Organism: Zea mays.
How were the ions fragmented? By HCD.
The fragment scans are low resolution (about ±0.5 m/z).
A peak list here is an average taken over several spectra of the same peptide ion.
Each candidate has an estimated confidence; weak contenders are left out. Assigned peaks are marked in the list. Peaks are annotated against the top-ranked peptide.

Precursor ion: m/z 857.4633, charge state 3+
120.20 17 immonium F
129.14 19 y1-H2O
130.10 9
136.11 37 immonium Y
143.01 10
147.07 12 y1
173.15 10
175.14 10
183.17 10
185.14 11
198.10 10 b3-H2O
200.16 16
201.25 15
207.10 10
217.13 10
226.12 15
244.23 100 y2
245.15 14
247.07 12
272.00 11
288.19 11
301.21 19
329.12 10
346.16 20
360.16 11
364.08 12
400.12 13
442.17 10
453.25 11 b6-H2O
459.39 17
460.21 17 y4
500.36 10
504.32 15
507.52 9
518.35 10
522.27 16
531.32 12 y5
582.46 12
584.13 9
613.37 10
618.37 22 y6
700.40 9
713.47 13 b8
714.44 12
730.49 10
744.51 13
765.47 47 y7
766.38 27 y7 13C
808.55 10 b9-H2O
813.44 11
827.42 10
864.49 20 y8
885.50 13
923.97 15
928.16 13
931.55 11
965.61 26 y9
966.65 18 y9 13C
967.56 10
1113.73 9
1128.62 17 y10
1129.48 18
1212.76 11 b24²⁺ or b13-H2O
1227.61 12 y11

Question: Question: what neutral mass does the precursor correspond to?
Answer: 2569.368 Da, from (m/z − 1.00728) × 3.

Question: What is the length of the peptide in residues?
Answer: Peptide length = 25 residues.

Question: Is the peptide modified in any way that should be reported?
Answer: None to report.

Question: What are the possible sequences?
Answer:
- GTGLAAEIIGTFVLVYTVFSATDPK [confident, 98%]

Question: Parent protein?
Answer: Aquaporin PIP2-3 (PIP2-3, Q9ATM7), residues 173 to 197 (shared; other genes: 3).

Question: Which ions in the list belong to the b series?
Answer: b8.